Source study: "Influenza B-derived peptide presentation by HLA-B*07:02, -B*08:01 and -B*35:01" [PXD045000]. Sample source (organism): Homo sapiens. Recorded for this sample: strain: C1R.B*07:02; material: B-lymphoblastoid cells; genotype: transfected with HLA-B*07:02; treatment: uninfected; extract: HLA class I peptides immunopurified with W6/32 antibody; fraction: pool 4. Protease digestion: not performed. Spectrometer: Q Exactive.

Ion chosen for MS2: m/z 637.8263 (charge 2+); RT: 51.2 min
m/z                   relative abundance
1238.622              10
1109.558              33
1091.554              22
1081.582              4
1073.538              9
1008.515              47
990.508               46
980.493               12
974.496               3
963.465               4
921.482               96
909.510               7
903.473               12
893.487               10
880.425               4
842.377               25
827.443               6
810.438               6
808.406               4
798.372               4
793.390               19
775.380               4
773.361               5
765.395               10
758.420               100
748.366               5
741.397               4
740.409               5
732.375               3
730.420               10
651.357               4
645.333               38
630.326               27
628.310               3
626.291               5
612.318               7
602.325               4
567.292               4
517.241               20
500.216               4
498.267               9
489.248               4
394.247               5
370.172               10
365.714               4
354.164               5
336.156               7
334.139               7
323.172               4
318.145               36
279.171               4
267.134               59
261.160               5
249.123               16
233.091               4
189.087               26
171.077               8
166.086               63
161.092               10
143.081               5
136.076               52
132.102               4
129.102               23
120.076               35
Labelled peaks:
136.076 → imm(Y)
161.092 → ST-CO internal
166.086 → y1
171.077 → ST-H2O internal
189.087 → ST internal
249.123 → y2-H2O
261.160 → FL internal
267.134 → y2
323.172 → b6++
336.156 → y3-H2O
354.164 → y3
370.172 → PGSQ internal
498.267 → b5
517.241 → PGSQF internal
628.310 → b6-NH3
630.326 → PGSQFL internal
645.333 → b6
730.420 → a7
740.409 → b7-H2O
741.397 → b7-NH3
758.420 → b7
893.487 → a8
903.473 → b8-H2O
921.482 → b8
990.508 → b9-H2O
1008.515 → b9
1091.554 → b10-H2O
1109.558 → b10
Match: KPGSQFLYSTF, probability 99%
Theoretical neutral mass: 1273.6343 Da; Matched intensity: 71%; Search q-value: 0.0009; From protein: Serine beta-lactamase-like protein LACTB, mitochondrial (LACTB, P83111); Taxon: Homo sapiens; Order not shown by the fragments: K1-Q5